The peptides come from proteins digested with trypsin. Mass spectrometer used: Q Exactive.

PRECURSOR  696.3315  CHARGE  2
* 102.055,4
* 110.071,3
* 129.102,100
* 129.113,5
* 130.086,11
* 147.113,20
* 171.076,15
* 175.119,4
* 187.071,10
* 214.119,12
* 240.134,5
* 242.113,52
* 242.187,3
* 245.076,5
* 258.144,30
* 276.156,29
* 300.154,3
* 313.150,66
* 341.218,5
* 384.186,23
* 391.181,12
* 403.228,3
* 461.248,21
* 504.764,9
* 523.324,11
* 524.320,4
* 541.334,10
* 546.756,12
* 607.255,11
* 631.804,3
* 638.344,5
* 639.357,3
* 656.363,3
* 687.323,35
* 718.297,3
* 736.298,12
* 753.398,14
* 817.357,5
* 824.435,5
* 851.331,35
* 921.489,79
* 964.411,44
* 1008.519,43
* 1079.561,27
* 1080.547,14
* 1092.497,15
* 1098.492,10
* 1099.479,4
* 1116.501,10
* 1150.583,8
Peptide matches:
1. EGLKLDESEDEK	99%
Molecular formula: C57H94N14O26 | Theoretical neutral mass: 1390.6464 Da | Precursor error: +1.5 ppm | Cleavages seen: 10 of 11 | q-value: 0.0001 | Residues whose order the peaks leave open: S8-E9
Fragment annotation: 102.055 a(1) | 129.102 y(1)-H2O | 130.086 y(1)-NH3 | 147.113 y(1) | 187.071 b(2) | 258.144 y(2)-H2O | 276.156 y(2) | 300.154 b(3) | 391.181 y(3) | 523.324 b(5)-H2O | 541.334 b(5) | 546.756 y(9) 2+ | 607.255 y(5) | 631.804 y(11) 2+ | 638.344 b(6)-H2O | 656.363 b(6) | 687.323 precursor-H2O 2+ | 736.298 y(6) | 851.331 y(7) | 964.411 y(8) | 1092.497 y(9) | 1098.492 b(10)-H2O | 1099.479 b(10)-NH3 | 1116.501 b(10)